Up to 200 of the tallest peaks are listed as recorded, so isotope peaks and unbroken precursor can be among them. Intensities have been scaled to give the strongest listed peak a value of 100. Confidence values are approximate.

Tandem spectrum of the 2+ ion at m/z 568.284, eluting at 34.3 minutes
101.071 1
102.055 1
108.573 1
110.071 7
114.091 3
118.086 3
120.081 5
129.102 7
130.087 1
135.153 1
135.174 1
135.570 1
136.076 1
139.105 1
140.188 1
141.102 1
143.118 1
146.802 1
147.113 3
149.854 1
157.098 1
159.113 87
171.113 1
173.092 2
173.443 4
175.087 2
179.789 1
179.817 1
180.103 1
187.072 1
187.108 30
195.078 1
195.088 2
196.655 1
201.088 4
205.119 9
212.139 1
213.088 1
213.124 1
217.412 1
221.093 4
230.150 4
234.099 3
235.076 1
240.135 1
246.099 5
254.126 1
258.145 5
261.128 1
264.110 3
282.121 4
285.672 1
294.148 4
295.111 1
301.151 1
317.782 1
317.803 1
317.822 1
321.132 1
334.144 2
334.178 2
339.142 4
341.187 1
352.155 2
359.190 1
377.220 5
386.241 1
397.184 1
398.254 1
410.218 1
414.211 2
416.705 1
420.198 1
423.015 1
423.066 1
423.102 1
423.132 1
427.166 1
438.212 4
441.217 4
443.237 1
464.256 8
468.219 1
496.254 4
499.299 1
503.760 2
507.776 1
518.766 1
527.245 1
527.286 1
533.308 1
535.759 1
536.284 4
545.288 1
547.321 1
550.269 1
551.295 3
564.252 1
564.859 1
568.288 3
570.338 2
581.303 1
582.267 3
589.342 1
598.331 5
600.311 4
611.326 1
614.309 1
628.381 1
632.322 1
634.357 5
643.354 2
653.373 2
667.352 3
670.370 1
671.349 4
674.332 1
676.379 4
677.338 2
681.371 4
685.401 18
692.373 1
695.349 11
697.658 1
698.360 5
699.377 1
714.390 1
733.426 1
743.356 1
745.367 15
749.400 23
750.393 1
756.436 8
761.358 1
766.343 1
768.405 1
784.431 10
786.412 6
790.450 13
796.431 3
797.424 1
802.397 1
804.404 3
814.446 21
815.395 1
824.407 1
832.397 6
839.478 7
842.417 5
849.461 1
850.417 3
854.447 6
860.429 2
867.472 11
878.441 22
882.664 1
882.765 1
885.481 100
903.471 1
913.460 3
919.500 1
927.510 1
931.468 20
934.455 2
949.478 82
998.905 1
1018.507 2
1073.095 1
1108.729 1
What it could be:
* GSHGVSGIFM[+15.9949]K - strong
Modifications: oxidation on M10 | Elemental formula: C49H78N14O15S | Monoisotopic mass: 1134.5492 Da | Matched intensity: 17% | Backbone bonds with an ion: 9 of 10 | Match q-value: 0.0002 | Protein: Endoplasmic reticulum-Golgi intermediate compartment protein 2 (ERGIC2, Q96RQ1) | Species: Homo sapiens | Order not fixed by the main ion series: G1-S2
Identified fragments: y8-CH4SO 790.450, b8 695.349, y9-CH4SO²⁺ 464.256, Imm-H 110.071, y1-H2O 129.102, y8 854.447, b9 842.417, y6 698.360, y3-CH4SO 377.220, Imm-F 120.081, y6-CH4SO 634.357, b4 339.142, y3 441.217, y2-CH4SO 230.150, b5 438.212, p-CH4SO²⁺ 536.284, y2 294.148, y9²⁺ 496.254, b3 282.121, y1 147.113, b7 582.267, a8 667.352, b3-H2O 264.110, b8-H2O 677.338, y7-CH4SO 733.426, y1-NH3 130.087, b7-H2O 564.252, y7 797.424, y5 611.326, y9-CH4SO 927.510, a5 410.218, b5-H2O 420.198, b9-H2O 824.407, a3 254.126, b4-H2O 321.132

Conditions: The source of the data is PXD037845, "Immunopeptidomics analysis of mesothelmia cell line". organism=Homo sapiens. Digestion enzyme: none used. Note that the instrument was Orbitrap Fusion.